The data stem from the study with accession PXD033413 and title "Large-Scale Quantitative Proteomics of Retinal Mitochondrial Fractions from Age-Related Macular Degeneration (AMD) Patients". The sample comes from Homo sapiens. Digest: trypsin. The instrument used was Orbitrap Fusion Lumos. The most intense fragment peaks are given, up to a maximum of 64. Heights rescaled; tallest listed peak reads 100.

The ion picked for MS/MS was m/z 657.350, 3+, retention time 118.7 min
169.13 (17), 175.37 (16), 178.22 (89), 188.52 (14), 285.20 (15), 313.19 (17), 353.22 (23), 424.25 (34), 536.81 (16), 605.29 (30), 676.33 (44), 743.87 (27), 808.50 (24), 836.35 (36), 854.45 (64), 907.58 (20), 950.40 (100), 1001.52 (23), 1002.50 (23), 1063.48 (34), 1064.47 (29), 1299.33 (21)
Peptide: ISLGLPVGAVINC(cam)ADNTGAK
Confidence in the match: probable, 90%
Other possibilities: nothing close
PTMs: carbamidomethylation on C13 | Chemical formula: C84H144N24O28S | Matched intensity: 52% | Bond coverage: 7 of 19 | Residues whose order the peaks leave open: I1-L5, P6-A9, D15-K20
Peak annotations:
mz,ion
950.40,y9
676.33,y7
836.35,y8
1063.48,y10
424.25,int PVGAV
605.29,y6
743.87,y15^2+
808.50,b9
353.22,b4-18
907.58,b10